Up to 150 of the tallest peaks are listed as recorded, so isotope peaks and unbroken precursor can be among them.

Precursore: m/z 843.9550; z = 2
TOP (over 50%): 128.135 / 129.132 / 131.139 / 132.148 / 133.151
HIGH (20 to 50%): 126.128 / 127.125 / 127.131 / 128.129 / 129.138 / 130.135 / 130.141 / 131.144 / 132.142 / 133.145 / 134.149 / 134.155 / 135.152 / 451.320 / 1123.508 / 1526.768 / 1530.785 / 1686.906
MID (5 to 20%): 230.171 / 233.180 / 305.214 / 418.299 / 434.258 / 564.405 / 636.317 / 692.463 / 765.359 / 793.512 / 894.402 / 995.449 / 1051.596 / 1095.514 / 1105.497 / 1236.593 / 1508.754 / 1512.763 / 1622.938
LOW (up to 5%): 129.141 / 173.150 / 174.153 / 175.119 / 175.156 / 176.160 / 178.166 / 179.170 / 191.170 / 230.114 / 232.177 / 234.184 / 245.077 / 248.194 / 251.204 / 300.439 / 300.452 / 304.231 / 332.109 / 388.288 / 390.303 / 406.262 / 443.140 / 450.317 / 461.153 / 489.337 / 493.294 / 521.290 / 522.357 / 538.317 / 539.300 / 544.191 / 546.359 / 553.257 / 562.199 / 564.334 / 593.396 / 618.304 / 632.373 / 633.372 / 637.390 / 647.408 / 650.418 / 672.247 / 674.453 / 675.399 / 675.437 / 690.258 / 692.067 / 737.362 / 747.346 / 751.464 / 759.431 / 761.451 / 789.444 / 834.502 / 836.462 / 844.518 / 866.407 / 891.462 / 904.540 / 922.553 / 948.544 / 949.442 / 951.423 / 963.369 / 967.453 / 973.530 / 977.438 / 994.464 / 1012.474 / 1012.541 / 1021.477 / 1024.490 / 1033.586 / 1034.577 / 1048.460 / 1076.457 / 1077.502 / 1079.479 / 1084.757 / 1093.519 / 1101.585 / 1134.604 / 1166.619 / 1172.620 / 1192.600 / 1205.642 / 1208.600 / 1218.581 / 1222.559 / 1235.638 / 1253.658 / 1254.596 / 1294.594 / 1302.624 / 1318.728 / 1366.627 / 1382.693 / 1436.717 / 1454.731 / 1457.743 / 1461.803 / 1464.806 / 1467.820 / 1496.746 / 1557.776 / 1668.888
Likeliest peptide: (+304.21)-ESDEETQIK(+304.21)
How sure: confident
Close rivals: nothing close
Modifications: a TMTpro tag on the N-terminus and a TMTpro tag on K9; Formula: C59[13C]14H121N13[15N]4O27; Calculated monoisotopic mass: 1685.8969 Da; Matched intensity: 83%; Bond coverage: 8 of 8; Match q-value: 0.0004; Protein's organism: Homo sapiens; Observed mass: 1685.895 Da; Order not fixed by the main ion series: none
Identified fragments: 126.128 -> tag reporter, 127.125 -> tag reporter, 127.131 -> tag reporter, 128.129 -> tag reporter, 128.135 -> tag reporter, 129.132 -> tag reporter, 129.138 -> tag reporter, 129.141 -> tag reporter, 130.135 -> tag reporter, 130.141 -> tag reporter, 131.139 -> tag reporter, 131.144 -> tag reporter, 132.142 -> tag reporter, 132.148 -> tag reporter, 133.145 -> tag reporter, 133.151 -> tag reporter, 134.149 -> tag reporter, 134.155 -> tag reporter, 135.152 -> tag reporter, 230.114 -> TQ internal, 245.077 -> DE internal, 305.214 -> intact tag, 332.109 -> SDE internal, 406.262 -> a1, 434.258 -> b1, 451.320 -> y1, 461.153 -> SDEE internal, 493.294 -> a2, 521.290 -> b2, 564.405 -> y2, 618.304 -> b3-H2O, 636.317 -> b3, 674.453 -> y3-H2O, 675.437 -> y3-NH3, 692.463 -> y3, 737.362 -> a4, 747.346 -> b4-H2O, 765.359 -> b4, 793.512 -> y4, 866.407 -> a5, 894.402 -> b5, 904.540 -> y5-H2O, 922.553 -> y5, 967.453 -> a6, 977.438 -> b6-H2O, 995.449 -> b6, 1033.586 -> y6-H2O, 1051.596 -> y6, 1095.514 -> a7, 1105.497 -> b7-H2O, 1123.508 -> b7, 1166.619 -> y7, 1208.600 -> a8, 1218.581 -> b8-H2O, 1235.638 -> y8-H2O, 1236.593 -> b8, 1253.658 -> y8, 1686.906 -> prec

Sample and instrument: Material from Homo sapiens was analysed. Enzyme: trypsin. Mass spectrometer used: Q Exactive HF-X. Where isotope peaks gave a fragment's charge, it was converted to its singly charged m/z.